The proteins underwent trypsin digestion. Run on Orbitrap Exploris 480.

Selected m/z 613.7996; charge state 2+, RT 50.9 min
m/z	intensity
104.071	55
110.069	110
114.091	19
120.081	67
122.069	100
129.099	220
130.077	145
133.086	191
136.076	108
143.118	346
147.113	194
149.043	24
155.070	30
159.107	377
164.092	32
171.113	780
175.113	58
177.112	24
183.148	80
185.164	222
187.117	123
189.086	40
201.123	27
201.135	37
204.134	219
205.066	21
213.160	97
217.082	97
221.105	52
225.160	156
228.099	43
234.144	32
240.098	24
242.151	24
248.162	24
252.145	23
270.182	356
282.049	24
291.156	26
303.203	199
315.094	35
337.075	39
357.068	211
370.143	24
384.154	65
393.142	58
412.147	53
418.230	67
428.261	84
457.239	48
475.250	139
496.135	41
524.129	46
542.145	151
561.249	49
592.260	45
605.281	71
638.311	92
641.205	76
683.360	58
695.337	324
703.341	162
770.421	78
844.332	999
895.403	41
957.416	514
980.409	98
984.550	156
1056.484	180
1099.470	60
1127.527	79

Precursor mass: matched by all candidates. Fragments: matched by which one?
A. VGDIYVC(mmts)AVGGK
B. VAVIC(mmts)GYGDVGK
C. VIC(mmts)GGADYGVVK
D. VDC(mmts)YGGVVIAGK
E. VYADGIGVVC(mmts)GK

VAVIC(mmts)GYGDVGK (B). How many b and y ions match? 3 for A, 13 for B, 3 for C, 4 for D and 3 for E.

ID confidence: 99%
Matched peaks: imm(Y) (136.076) | a2 (143.118) | y1 (147.113) | b2 (171.113) | int. VI-CO (185.164) | y2 (204.134) | int. VI (213.160) | b3 (270.182) | y3 (303.203) | int. GYGD (393.142) | y4 (418.230) | y5-H2O (457.239) | y5 (475.250) | p-NH3 2+ (605.281) | y6 (638.311) | y7 (695.337) | y8 (844.332) | y9 (957.416) | y10 (1056.484) | y11 (1127.527)